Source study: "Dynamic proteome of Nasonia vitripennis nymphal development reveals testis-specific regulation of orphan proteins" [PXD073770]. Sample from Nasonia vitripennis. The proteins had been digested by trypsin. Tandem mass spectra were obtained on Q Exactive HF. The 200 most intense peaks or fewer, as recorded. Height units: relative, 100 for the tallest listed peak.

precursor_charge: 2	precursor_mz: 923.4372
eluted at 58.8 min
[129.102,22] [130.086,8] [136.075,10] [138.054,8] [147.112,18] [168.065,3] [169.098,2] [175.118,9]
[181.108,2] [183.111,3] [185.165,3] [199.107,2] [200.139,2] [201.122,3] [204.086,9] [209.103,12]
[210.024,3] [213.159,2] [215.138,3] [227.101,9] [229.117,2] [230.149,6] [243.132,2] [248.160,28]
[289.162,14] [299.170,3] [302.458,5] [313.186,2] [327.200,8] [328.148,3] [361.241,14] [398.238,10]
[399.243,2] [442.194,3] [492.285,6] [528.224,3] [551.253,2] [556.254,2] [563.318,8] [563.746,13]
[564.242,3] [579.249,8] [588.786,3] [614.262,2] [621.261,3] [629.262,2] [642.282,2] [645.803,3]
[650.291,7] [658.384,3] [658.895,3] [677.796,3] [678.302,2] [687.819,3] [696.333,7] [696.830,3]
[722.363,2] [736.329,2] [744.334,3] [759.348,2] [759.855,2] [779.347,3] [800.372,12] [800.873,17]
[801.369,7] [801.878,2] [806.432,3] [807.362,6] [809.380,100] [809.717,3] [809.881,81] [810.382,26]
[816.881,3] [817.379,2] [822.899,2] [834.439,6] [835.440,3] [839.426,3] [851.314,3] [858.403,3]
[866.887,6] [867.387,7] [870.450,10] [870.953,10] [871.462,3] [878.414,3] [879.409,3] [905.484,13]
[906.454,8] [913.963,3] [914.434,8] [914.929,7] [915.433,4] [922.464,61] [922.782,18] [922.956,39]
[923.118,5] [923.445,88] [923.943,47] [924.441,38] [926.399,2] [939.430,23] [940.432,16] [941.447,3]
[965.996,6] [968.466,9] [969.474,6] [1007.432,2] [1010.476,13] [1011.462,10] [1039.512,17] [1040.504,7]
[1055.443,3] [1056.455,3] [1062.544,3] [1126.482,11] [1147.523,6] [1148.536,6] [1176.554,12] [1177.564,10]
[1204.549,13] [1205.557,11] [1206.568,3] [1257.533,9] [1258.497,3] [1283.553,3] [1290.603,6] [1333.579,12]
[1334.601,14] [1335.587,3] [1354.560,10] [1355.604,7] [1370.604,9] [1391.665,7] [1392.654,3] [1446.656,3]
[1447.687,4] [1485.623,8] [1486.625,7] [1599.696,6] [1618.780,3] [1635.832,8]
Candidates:
  LDPETNHAEFEAMLTK (prob. 0.99)
Precursor error: -0.9 ppm; Intensity explained: 44%; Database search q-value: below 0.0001; Protein: N-acyl-aliphatic-L-amino acid amidohydrolase (A0A7M7R4K2); Location: 277-292; Species: Nasonia vitripennis; Residues the ladder does not order: P3-E4, F10-E11
Annotated peaks: 147.112 [y1], 248.160 [y2], 361.241 [y3], 492.285 [y4], 563.318 [y5], 839.426 [y7], 968.466 [y8], 1039.512 [y9], 1176.554 [y10], 588.786 [y10 2+], 1290.603 [y11], 645.803 [y11 2+], 1391.665 [y12], 696.333 [y12 2+], 809.380 [y14 2+], 866.887 [y15 2+], 229.117 [b2], 556.254 [b5], 807.362 [b7], 878.414 [b8], 1007.432 [b9], 1283.553 [b11], 642.282 [b11 2+], 1354.560 [b12], 677.796 [b12 2+], 1485.623 [b13], 129.102 [y1-H2O], 130.086 [y1-NH3], 230.149 [y2-H2O], 687.819 [y12-NH3 2+], 800.372 [y14-H2O 2+], 800.873 [y14-NH3 2+], 201.122 [a2], 914.434 [prec-H2O 2+], 181.108 [HA-CO internal], 199.107 [PE-CO internal], 209.103 [HA internal], 215.138 [LT internal], 227.101 [PE internal], 328.148 [PET internal], 442.194 [PETN internal], 579.249 [PETNH internal], 650.291 [PETNHA internal], 678.302 [b12 2+ isotope], 696.830 [y12 2+ isotope], 801.369 [y14-NH3 2+ isotope], 801.878 [y14-NH3 2+ 2nd isotope], 809.881 [y14 2+ isotope], 810.382 [y14 2+ 2nd isotope], 867.387 [y15 2+ isotope], 914.929 [prec-H2O 2+ isotope], 915.433 [prec-H2O 2+ 2nd isotope], 969.474 [y8 isotope], 1177.564 [y10 isotope], 1486.625 [b13 isotope]